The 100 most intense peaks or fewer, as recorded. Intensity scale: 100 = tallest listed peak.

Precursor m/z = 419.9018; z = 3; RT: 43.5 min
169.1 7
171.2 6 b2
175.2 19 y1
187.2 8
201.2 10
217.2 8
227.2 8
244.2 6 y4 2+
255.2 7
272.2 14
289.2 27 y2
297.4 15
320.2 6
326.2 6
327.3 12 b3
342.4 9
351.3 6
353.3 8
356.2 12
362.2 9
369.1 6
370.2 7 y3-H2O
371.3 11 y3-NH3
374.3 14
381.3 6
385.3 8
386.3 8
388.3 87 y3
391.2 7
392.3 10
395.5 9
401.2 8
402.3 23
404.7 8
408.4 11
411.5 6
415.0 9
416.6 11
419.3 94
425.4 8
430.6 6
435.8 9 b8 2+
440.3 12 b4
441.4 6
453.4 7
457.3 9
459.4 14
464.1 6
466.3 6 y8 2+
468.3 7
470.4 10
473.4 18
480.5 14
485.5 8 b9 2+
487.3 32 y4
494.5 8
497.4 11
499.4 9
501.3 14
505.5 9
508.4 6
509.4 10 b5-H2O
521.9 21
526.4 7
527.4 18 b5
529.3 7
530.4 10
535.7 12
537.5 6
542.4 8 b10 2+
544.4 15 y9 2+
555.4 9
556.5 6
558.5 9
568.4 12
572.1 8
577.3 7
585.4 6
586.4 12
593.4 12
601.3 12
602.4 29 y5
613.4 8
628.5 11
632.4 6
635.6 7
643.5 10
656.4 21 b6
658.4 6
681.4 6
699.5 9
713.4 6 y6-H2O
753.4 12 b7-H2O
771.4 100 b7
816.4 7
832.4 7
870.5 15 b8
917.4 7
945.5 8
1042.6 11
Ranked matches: {"GIRLSEDVVNR": "high, 99%"}
Theoretical neutral mass: 1256.6837 Da | Matched intensity: 38% | Backbone bonds with an ion: 9 of 10 | Measured neutral mass: 1256.684 Da | Residues whose order the peaks leave open: G1-I2

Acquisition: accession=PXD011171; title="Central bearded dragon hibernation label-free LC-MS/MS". The sample was taken from Pogona vitticeps. The protease used was trypsin. Instrument | Orbitrap Fusion Lumos. Low-resolution MS/MS; allow 0.5 m/z on fragment masses.